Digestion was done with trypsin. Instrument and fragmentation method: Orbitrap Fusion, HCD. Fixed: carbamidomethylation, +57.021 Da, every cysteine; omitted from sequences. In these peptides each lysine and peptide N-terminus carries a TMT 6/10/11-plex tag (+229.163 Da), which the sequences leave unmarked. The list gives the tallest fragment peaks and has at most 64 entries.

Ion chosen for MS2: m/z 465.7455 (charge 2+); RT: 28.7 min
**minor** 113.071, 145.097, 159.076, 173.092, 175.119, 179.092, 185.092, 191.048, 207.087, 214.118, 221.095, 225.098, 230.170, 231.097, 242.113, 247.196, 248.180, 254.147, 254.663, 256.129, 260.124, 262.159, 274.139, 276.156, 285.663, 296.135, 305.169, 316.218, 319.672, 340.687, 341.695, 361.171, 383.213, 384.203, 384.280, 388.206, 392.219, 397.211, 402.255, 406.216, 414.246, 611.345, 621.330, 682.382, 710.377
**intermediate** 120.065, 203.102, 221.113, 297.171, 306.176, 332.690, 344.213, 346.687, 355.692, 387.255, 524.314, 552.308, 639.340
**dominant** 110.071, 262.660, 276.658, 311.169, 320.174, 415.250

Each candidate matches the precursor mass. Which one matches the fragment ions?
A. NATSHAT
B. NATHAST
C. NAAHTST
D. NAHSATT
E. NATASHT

Option: D; peptide: NAHSATT.

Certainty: 99%
Fragment annotation:
110.071 → imm. H
120.065 → y1
145.097 → int AT-CO
159.076 → int SA
173.092 → int AT
203.102 → y2-H2O
207.087 → int HS-H2O
221.113 → y2
225.098 → int HS
230.170 → whole tag
242.113 → int SAT-H2O
260.124 → int SAT
274.139 → y3-H2O
296.135 → int AHS
311.169 → b4-H2O++
316.218 → a1
320.174 → b4++
344.213 → b1
346.687 → b5-H2O++
355.692 → b5++
361.171 → y4-H2O
387.255 → a2
397.211 → b6-H2O++
406.216 → b6++
415.250 → b2
524.314 → a3
552.308 → b3
611.345 → a4
621.330 → b4-H2O
639.340 → b4
682.382 → a5
710.377 → b5